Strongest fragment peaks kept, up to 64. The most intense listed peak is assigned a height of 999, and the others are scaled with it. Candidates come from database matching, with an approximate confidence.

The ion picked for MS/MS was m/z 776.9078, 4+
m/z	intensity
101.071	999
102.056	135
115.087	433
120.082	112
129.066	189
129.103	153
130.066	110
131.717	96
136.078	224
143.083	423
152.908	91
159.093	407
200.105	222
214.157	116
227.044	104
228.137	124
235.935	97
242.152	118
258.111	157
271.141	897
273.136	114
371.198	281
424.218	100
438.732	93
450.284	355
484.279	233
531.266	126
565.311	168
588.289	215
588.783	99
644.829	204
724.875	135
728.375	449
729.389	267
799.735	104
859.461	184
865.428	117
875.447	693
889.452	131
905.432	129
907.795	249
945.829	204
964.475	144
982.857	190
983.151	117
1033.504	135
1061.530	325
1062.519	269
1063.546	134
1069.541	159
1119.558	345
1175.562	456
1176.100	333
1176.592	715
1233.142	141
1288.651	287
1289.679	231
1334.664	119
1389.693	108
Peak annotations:
101.071 → Q immonium
102.056 → E immonium
115.087 → a2
120.082 → F immonium
129.066 → internal-GA
129.103 → y1-H2O
136.078 → Y immonium
143.083 → b2
159.093 → W immonium
200.105 → internal-AQ
214.157 → internal-QL-CO
228.137 → internal-LN
242.152 → internal-QL
258.111 → internal-GAE
271.141 → b3
424.218 → b5-NH3
450.284 → y3
531.266 → y7++
565.311 → y4
588.289 → y8++
644.829 → y9++
728.375 → y5
875.447 → y6
907.795 → y22+++
1033.504 → y15++
1061.530 → y7
1119.558 → y17++
1175.562 → y8
1176.100 → y18++
1176.592 → y18++ 13C
1288.651 → y9
Matches:
- AAQLGAEIITAKEYEEVLNWFYDFRK (99%)
Calculated mass: 3103.5655 Da | Cleavages seen: 13 of 25 | Protein: Heme b synthase (ahbD, A0A4P6HQJ7) | Position in protein: 224-249 | Stretches of unproven order: G5-I8, T10-A11, K12-V17, F24-K26

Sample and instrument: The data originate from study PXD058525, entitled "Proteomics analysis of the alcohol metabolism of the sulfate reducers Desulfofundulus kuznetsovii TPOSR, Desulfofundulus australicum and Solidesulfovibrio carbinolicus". Protein cleavage by trypsin. Fragmentation: HCD; instrument: Orbitrap Exploris 480.